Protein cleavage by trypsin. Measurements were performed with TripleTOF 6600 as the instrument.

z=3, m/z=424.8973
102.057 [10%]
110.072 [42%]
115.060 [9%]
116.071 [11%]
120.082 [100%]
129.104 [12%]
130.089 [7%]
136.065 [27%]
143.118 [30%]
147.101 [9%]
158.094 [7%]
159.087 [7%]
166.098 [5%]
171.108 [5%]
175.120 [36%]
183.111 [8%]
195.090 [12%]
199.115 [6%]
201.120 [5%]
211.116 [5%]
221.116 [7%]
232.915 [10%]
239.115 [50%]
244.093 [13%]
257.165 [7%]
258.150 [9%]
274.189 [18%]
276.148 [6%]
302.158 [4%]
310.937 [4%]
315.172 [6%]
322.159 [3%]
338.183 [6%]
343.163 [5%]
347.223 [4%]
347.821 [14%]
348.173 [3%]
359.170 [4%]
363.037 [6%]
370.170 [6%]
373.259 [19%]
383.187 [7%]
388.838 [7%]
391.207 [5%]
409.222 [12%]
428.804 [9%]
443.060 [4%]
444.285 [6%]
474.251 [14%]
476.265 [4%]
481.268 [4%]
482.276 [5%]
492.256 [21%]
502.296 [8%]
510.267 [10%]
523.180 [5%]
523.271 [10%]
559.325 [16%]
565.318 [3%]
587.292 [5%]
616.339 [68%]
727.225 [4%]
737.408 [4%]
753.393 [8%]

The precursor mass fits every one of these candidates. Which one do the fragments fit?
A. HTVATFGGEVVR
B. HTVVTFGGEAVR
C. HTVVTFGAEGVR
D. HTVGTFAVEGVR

A - HTVATFGGEVVR.

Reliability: highly likely, 90%
Peak assignments:
175.12: y1
274.19: y2
373.26: y3
502.30: y4
559.33: y5
616.34: y6
239.12: b2
338.18: b3
409.22: b4
510.27: b5
158.09: y1-NH3
257.17: y2-NH3
391.21: b4-H2O
492.26: b5-H2O
211.12: a2
482.28: a5
244.09: int GGE
343.16: int GGEV
102.06: imm E
110.07: imm H
120.08: imm F